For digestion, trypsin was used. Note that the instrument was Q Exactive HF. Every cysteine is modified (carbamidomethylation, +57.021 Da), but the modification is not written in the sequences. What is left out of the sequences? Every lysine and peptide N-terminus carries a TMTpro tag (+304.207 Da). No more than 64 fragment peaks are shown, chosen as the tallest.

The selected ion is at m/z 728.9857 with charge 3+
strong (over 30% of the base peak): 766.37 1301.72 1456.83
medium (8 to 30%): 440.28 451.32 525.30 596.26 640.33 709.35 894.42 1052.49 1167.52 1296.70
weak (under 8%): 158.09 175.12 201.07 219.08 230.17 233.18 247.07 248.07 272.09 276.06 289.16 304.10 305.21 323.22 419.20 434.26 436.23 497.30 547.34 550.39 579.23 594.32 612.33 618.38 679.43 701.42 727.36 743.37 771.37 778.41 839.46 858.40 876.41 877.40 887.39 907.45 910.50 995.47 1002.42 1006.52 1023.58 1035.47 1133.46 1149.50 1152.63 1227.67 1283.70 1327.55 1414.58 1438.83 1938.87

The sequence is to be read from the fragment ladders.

In neutral form, the 3+ precursor at m/z 728.9857 has a mass of 2183.935 Da.

The y-ion series, read from the C-terminus, with a start of 19.018 (water plus a proton):
y1 175.12: +156.10 = R
y(n) 289.16: +114.04 = possibly N, or G + G
y(n) 436.23: +147.07 = F
y(n) 596.26: +160.03 = C(+57.02)
y(n) 709.35: +113.09 = L/I
y(n) 766.37: +57.02 = G
y(n) 894.42: +128.05 = Q
y(n) 995.47: +101.05 = T
y(n) 1052.49: +57.02 = G
y(n) 1167.52: +115.03 = D
y(n) 1327.55: +160.03 = C(+57.02)
y(n) 1414.58: +87.03 = S
What remains between the final y ion and the whole peptide (MH+)? 770.36 = an unassigned stretch

Stepping through the b ions from the N-terminus, beginning from a proton (1.007):
b(n) 771.37: +770.36 = an unassigned stretch
b(n) 858.40: +87.03 = S
b(n) 1133.46: +275.06 = maybe C(+57.02) + D; order not shown

Reading, N- to C-terminus: [770.36 Da]SCDGTQGLCF[114.04 Da]R (unresolved stretches are given as masses). Each L may be isoleucine.

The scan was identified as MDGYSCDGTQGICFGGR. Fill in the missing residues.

[TMTpro]-MDGY weighs 770.359, for the gap of 770.36.
GG weighs 114.043, for the gap of 114.04.
Whole peptide: calculated 2183.936 Da, measured 2183.935.

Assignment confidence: firm
Peak assignments: y1-NH3 at 158.09 | y1 at 175.12 | y3 at 289.16 | cleaved tag at 305.21 | y4-NH3 at 419.20 | y4 at 436.23 | y5-NH3 at 579.23 | y5 at 596.26 | y6 at 709.35 | a4 at 743.37 | y7 at 766.37 | b4 at 771.37 | b5 at 858.40 | y8-NH3 at 877.40 | y8 at 894.42 | y9 at 995.47 | y10-NH3 at 1035.47 | y10 at 1052.49 | b7 at 1133.46 | y11-H2O at 1149.50 | y11 at 1167.52 | y12 at 1327.55 | y13 at 1414.58